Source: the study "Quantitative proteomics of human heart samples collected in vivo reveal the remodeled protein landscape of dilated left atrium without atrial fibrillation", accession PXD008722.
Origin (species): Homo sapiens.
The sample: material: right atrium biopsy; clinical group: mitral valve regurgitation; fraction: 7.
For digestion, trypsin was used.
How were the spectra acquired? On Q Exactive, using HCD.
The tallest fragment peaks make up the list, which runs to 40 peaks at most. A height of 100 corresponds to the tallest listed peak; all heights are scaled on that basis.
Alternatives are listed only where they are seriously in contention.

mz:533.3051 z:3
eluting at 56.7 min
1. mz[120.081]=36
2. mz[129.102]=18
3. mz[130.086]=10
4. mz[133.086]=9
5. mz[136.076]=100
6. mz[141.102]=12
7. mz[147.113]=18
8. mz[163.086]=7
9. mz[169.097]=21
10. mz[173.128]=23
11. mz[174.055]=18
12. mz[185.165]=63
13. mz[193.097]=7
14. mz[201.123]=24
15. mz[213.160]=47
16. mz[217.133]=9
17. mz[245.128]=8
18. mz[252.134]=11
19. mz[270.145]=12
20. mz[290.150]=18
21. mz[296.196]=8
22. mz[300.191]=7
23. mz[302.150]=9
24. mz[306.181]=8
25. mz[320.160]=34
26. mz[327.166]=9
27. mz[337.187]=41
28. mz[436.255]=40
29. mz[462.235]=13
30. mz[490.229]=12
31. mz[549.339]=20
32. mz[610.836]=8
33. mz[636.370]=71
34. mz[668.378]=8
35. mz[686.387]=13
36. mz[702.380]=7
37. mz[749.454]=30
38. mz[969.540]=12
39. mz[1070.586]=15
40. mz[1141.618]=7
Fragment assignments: [(147.113, "y1"), (337.187, "y2"), (169.097, "y2 2+"), (436.255, "y3"), (549.339, "y4"), (636.370, "y5"), (749.454, "y6"), (969.540, "y8"), (1070.586, "y9"), (1141.618, "y10"), (213.160, "b2"), (686.387, "b7"), (129.102, "y1-H2O"), (130.086, "y1-NH3"), (320.160, "y2-NH3"), (610.836, "y11-H2O 2+"), (668.378, "b7-H2O"), (185.165, "a2"), (173.128, "int(LS-CO)"), (201.123, "int(LS)"), (217.133, "int(FP-CO)"), (245.128, "int(FP)"), (252.134, "int(PAT-H2O)"), (270.145, "int(PAT)"), (290.150, "int(VW[+3.9949])"), (300.191, "int(SIV)"), (327.166, "int(PATG)"), (490.229, "int(PATGY)"), (120.081, "imm. F"), (136.076, "imm. Y")]
ID: VLFPATGYLSIVW[+3.9949]K
Certainty: good
Theoretical neutral mass: 1596.8916 Da
Mass error: +1.2 ppm
Explained intensity: 88%
Precursor neutral mass: 1596.893 Da
Order taken from the database: V1-L2, F3-P4